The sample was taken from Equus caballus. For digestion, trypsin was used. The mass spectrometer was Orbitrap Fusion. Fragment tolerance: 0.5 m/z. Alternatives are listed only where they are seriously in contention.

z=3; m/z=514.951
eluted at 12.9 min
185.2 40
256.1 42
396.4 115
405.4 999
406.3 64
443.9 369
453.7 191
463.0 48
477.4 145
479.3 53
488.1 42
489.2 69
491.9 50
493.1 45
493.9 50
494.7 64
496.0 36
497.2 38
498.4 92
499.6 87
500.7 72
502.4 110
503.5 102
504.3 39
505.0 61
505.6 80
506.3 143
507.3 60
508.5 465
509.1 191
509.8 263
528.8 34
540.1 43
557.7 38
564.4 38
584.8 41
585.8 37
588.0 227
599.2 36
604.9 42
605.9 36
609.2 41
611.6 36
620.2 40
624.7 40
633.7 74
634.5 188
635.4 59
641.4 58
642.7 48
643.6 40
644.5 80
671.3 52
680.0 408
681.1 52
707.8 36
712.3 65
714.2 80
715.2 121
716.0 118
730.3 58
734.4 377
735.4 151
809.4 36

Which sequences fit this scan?
IAAIHIDPATHQQK (near certain, 99%)

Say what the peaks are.
b(2) at 185.2, b(3) at 256.1, y(7)-H2O++ at 396.4, y(7)++ at 405.4, y(12)+++ or y(8)-H2O++ at 453.7, y(13)+++ at 477.4, b(10)++ at 502.4, b(5) at 506.3, b(5) 13C at 507.3, p-H2O+++ at 509.1, y(4) at 540.1, y(10)++ at 588.0, y(5) at 641.4, y(11)++ at 644.5, y(12)++ at 680.0, y(6) at 712.3, y(13)++ at 715.2, b(7) at 734.4, b(7) 13C at 735.4, y(7) at 809.4

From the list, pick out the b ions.
b2, b3, b5, b7 and b10.

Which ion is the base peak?
Ion y(7)++ is the peak at m/z 405.4: the last 7 residues (PATHQQK), charge 2+.

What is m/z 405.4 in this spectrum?
The ion y(7)++ accounts for m/z 405.4: the last 7 residues (PATHQQK), charge 2+.

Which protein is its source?
Fatty acid synthase (FASN, F7DDN1), residues 1134 to 1147.